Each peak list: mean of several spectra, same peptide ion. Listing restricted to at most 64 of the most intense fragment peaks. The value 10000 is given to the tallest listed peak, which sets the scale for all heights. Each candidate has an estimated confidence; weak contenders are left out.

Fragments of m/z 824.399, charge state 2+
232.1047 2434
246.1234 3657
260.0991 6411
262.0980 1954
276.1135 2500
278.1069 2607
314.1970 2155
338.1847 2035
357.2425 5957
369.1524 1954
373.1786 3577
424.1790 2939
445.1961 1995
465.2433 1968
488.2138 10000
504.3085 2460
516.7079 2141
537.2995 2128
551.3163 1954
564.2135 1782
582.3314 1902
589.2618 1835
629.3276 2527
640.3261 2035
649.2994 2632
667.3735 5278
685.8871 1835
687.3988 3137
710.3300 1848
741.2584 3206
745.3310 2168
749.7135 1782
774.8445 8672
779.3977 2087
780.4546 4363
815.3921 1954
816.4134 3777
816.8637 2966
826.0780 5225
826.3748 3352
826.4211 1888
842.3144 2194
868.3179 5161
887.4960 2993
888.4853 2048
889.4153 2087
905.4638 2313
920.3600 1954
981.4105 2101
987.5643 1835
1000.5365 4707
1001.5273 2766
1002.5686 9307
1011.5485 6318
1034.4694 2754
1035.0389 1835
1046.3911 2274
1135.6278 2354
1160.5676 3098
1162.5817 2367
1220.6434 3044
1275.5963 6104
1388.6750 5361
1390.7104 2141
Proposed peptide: VC[Carbamidomethyl]LDC[Carbamidomethyl]GYIYFLPK
Estimated confidence: confident
Formula: C77H114N16O20S2; Calculated mass: 1646.7837 Da; Share of listed intensity explained: 40%; Backbone bonds with an ion: 9 of 12
Peak labels:
232.1047 2434 <a2>
246.1234 3657 <?>
260.0991 6411 <b2>
262.0980 1954 <?>
276.1135 2500 <?>
278.1069 2607 <?>
314.1970 2155 <?>
338.1847 2035 <?>
357.2425 5957 <y3>
369.1524 1954 <?>
373.1786 3577 <b3>
424.1790 2939 <?>
445.1961 1995 <?>
465.2433 1968 <?>
488.2138 10000 <b4>
504.3085 2460 <y4>
516.7079 2141 <?>
537.2995 2128 <IYFL internal>
551.3163 1954 <?>
564.2135 1782 <?>
582.3314 1902 <?>
589.2618 1835 <?>
629.3276 2527 <?>
640.3261 2035 <?>
649.2994 2632 <?>
667.3735 5278 <y5>
685.8871 1835 <?>
687.3988 3137 <?>
710.3300 1848 <?>
741.2584 3206 <?>
745.3310 2168 <?>
749.7135 1782 <?>
774.8445 8672 <y12^2+>
779.3977 2087 <?>
780.4546 4363 <y6>
815.3921 1954 <precursor-H2O^2+>
816.4134 3777 <?>
816.8637 2966 <?>
826.0780 5225 <?>
826.3748 3352 <?>
826.4211 1888 <?>
842.3144 2194 <?>
868.3179 5161 <b7>
887.4960 2993 <?>
888.4853 2048 <?>
889.4153 2087 <?>
905.4638 2313 <?>
920.3600 1954 <?>
981.4105 2101 <b8>
987.5643 1835 <?>
1000.5365 4707 <y8>
1001.5273 2766 <y8 M+1>
1002.5686 9307 <?>
1011.5485 6318 <?>
1034.4694 2754 <?>
1035.0389 1835 <?>
1046.3911 2274 <?>
1135.6278 2354 <?>
1160.5676 3098 <y9>
1162.5817 2367 <?>
1220.6434 3044 <?>
1275.5963 6104 <y10>
1388.6750 5361 <y11>
1390.7104 2141 <?>

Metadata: Species of origin: Zea mays. Fragmentation method: CID.